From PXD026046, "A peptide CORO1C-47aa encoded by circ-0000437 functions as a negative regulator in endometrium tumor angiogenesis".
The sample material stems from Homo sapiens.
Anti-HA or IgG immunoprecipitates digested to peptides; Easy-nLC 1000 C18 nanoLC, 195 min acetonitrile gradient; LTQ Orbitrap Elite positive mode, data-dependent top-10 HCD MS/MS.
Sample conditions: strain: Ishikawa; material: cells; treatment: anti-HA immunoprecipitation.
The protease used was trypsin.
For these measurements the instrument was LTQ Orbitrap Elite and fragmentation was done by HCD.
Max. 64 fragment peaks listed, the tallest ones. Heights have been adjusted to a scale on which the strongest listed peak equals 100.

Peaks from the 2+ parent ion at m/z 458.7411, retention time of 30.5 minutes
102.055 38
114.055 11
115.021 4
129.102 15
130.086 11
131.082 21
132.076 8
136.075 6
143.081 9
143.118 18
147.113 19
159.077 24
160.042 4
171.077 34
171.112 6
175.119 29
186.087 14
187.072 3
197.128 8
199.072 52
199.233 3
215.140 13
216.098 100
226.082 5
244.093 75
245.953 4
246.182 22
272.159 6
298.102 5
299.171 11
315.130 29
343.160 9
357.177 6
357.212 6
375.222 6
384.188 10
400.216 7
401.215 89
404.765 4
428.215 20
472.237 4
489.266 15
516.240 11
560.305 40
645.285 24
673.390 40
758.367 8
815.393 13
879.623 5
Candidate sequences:
- (cam)-GELANEVK - 0.70
- GE(cam)LANEVK - 0.05
- anything else - 0.25
The site of the modification is ambiguous.
Identified fragments for the first candidate: y1 at 147.113, y2 at 246.182, y3 at 375.222, y4 at 489.266, y5 at 560.305, y6 at 673.390, b2 at 244.093, b3 at 357.177, b4 at 428.215, y1-H2O at 129.102, y1-NH3 at 130.086, y3-H2O at 357.212, y4-NH3 at 472.237, b2-H2O at 226.082, a2 at 216.098, a4 at 400.216, AN internal at 186.087, LAN internal at 299.171, ANE internal at 315.130, NEV internal at 343.160, imm E at 102.055